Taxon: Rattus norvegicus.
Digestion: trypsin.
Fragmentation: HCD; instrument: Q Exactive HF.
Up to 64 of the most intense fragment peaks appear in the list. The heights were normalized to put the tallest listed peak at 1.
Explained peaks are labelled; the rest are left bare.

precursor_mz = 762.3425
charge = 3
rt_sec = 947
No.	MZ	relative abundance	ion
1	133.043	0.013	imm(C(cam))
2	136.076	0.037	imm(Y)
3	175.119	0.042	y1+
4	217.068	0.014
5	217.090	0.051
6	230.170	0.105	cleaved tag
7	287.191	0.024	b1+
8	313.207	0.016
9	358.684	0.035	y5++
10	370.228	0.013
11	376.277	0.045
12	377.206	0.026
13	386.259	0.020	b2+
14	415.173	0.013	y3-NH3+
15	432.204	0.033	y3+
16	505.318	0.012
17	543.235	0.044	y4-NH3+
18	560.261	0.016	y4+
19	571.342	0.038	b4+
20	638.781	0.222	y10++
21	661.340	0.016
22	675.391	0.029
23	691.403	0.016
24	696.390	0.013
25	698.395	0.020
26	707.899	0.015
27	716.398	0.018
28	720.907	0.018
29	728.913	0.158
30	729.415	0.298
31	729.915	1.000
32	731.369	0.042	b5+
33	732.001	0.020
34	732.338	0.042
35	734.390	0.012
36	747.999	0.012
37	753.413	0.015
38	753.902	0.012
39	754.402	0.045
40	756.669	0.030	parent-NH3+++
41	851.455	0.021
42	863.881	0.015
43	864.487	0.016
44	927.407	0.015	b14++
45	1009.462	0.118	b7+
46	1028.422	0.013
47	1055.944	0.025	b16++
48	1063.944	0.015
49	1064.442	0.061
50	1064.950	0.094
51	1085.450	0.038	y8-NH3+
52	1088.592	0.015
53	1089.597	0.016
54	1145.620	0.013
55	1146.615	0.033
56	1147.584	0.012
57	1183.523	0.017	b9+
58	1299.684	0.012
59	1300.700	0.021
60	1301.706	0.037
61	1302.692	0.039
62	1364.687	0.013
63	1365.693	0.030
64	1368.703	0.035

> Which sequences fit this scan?
[TMT6plex]-GVGQC[Carbamidomethyl]YDSSPC[Carbamidomethyl]ERQPC[Carbamidomethyl]R - very strong

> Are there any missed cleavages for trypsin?
After R13; 1 in total.

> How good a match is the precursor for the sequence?
Expected m/z 762.3401; deviation +3.1 ppm.

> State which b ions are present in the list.
b1, b2, b4, b5, b7, b9, b14 and b16.